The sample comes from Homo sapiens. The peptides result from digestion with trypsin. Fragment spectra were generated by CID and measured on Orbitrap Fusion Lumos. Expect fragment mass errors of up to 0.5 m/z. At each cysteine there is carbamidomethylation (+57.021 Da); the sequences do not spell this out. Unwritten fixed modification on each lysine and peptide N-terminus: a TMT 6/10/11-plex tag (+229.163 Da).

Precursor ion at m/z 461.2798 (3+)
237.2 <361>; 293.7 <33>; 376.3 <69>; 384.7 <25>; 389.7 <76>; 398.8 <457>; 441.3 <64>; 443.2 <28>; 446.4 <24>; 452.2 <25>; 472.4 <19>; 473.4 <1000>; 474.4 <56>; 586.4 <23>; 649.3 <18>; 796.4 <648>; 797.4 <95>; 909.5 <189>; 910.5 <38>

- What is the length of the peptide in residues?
  8 amino acid residues.

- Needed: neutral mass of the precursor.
  Neutral mass = 3 × (m/z − 1.00728) = 1380.818 Da.

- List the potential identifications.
  FANSFIPK (0.99)

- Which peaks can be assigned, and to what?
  [(237.2, "y2^2"), (293.7, "y3^2"), (376.3, "y1"), (389.7, "b5-18^2"), (398.8, "b5^2"), (446.4, "b6-18^2"), (473.4, "y2"), (474.4, "y2+i"), (586.4, "y3"), (649.3, "b4"), (796.4, "b5"), (797.4, "b5+i"), (909.5, "b6"), (910.5, "b6+i")]

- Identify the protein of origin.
  Vacuolar protein sorting-associated protein 53 homolog (VPS53, Q5VIR6), residues 670 to 677.

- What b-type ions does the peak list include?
  b4, b5 and b6.

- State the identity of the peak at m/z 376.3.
  The ion y1 accounts for m/z 376.3: the last residue (K), charge 1+.